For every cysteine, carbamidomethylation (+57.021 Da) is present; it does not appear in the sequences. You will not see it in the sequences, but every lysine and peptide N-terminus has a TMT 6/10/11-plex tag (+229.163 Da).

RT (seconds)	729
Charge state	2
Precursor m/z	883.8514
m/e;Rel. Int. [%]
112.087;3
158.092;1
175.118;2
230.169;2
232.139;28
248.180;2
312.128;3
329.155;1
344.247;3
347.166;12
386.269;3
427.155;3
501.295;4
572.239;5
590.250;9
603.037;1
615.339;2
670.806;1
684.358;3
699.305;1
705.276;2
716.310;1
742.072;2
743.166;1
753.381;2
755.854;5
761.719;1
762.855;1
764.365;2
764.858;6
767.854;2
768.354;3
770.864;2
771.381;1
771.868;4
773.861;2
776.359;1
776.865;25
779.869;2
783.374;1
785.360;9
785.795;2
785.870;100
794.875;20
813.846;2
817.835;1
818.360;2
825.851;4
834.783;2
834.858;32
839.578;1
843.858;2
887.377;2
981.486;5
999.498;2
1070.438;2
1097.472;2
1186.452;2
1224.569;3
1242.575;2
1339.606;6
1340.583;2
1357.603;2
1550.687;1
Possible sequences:
#1 RDNS[Phospho]S[Phospho]LDQDDGR [high, 99%]
Calculated monoisotopic mass: 1765.6872 Da | Precursor error: +0.6 ppm | Share of listed intensity explained: 31% | Cleavages seen: 9 of 11 | Organism: Danio rerio
Fragment annotation: 175.118 -> y1, 232.139 -> y2, 347.166 -> y3, 590.250 -> y5, 705.276 -> y6, 818.360 -> y7, 386.269 -> b1, 501.295 -> b2, 615.339 -> b3, 158.092 -> y1-NH3, 329.155 -> y3-H2O, 572.239 -> y5-H2O, 887.377 -> y8-H3PO4, 684.358 -> b4-H3PO4, 834.858 -> parent-H3PO4++, 112.087 -> immonium R-NH3, 230.169 -> whole tag

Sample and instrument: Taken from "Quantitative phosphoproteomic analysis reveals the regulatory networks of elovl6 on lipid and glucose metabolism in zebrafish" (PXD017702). The sample was sourced from Danio rerio. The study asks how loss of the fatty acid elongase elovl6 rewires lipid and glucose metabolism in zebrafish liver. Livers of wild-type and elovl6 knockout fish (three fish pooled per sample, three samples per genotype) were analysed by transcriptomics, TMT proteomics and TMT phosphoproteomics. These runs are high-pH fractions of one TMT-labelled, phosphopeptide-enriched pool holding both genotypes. Sample details: material: liver; extract: IMAC phosphopeptide enrichment; tmt mix: wild type and elovl6 knockout livers. Digest: trypsin. The mass spectrometer used was Q Exactive Plus, with HCD as the fragmentation method.